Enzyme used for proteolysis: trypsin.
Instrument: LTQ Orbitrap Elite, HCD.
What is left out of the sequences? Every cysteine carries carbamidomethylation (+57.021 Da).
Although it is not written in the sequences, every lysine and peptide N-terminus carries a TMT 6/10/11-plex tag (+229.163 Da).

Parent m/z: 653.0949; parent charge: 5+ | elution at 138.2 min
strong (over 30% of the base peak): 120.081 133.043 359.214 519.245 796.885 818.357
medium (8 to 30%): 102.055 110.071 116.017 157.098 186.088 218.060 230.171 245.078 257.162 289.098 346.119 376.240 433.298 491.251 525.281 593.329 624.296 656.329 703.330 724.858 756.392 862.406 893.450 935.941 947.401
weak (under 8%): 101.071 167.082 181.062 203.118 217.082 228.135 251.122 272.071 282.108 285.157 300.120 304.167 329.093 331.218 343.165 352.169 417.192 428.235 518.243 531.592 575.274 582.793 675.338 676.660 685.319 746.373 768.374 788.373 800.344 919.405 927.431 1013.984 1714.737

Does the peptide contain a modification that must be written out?
Modifications to report: none.

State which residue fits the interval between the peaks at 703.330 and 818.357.
That is a gap of 115.027, so it matches aspartate (D) (residue mass 115.027).

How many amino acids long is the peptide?
The peptide is 24 residues long.

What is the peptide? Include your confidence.
ECPSDECGAGVFMGSHFDRHYCGK
Certainty: confident, 99%

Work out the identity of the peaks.
433.298 is y2 | 593.329 is y3 | 756.392 is y4 | 893.450 is y5 | 525.281 is y6^2 | 582.793 is y7^2 | 656.329 is y8^2 | 724.858 is y9^2 | 768.374 is y10^2 | 796.885 is y11^2 | 531.592 is y11^3 | 862.406 is y12^2 | 575.274 is y12^3 | 935.941 is y13^2 | 624.296 is y13^3 | 1013.984 is y15^2 | 359.214 is b1 | 519.245 is b2 | 703.330 is b4 | 818.357 is b5 | 947.401 is b6 | 788.373 is y11-NH3^2 | 927.431 is y13-NH3^2 | 685.319 is b4-H2O | 800.344 is b5-H2O | 331.218 is a1 | 491.251 is a2 | 675.338 is a4 | 919.405 is a6 | 157.098 is internal GV | 186.088 is internal GAG | 217.082 is internal DE-CO | 218.060 is internal CG | 228.135 is internal AGV | 245.078 is internal DE | 282.108 is internal PSD-H2O | 285.157 is internal GAGV | 289.098 is internal CGA | 300.120 is internal PSD | 304.167 is internal GVF | 346.119 is internal CGAG | 102.055 is E immonium | 110.071 is H immonium | 120.081 is F immonium | 133.043 is C(cam) immonium | 230.171 is intact tag

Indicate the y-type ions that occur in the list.
y2, y3, y4, y5, y6, y7, y8, y9, y10, y11, y12, y13 and y15.

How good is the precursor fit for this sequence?
Theory gives m/z 653.0933; the error is then +2.4 ppm.

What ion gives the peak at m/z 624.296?
The ion observed at m/z 624.296 is y13^3. It represents the last 13 residues (FMGSHFDRHYCGK), charge 3+.